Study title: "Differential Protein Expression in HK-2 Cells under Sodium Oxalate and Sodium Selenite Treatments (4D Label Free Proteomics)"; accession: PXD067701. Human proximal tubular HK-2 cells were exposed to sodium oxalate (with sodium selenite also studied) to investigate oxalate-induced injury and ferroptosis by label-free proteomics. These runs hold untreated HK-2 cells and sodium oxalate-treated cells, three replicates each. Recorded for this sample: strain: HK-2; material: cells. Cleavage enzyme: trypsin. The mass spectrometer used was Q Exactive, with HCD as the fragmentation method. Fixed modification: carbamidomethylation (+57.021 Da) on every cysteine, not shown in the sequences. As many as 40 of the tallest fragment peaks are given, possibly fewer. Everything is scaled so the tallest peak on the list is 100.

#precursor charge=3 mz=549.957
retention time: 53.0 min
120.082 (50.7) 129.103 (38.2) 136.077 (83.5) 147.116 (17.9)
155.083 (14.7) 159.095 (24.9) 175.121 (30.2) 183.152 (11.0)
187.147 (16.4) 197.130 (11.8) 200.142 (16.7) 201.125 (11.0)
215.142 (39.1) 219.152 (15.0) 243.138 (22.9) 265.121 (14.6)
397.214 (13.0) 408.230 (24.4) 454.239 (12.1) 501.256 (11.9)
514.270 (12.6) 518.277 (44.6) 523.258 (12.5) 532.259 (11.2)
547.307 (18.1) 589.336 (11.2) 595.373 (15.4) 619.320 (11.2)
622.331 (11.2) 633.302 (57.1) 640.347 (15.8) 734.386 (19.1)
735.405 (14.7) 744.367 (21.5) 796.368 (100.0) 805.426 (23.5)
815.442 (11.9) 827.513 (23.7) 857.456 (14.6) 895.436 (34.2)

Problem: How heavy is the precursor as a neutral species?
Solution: 1646.849 Da, the result of (m/z minus 1.00728) times 3.

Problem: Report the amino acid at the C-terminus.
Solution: R, that is, arginine.

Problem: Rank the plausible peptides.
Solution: GPIADVSIVYDQQSR
Confidence in the match: secure

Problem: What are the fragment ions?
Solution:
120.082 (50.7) [?] 129.103 (38.2) [?] 136.077 (83.5) [Y immonium] 147.116 (17.9) [?]
155.083 (14.7) [b2] 159.095 (24.9) [?] 175.121 (30.2) [y1] 183.152 (11.0) [?]
187.147 (16.4) [?] 197.130 (11.8) [?] 200.142 (16.7) [?] 201.125 (11.0) [SI internal]
215.142 (39.1) [?] 219.152 (15.0) [?] 243.138 (22.9) [?] 265.121 (14.6) [?]
397.214 (13.0) [PIAD internal] 408.230 (24.4) [?] 454.239 (12.1) [b5] 501.256 (11.9) [?]
514.270 (12.6) [?] 518.277 (44.6) [y4] 523.258 (12.5) [?] 532.259 (11.2) [?]
547.307 (18.1) [?] 589.336 (11.2) [?] 595.373 (15.4) [?] 619.320 (11.2) [?]
622.331 (11.2) [b7-H2O] 633.302 (57.1) [y5] 640.347 (15.8) [b7] 734.386 (19.1) [?]
735.405 (14.7) [b8-H2O] 744.367 (21.5) [?] 796.368 (100.0) [y6] 805.426 (23.5) [?]
815.442 (11.9) [?] 827.513 (23.7) [?] 857.456 (14.6) [?] 895.436 (34.2) [y7]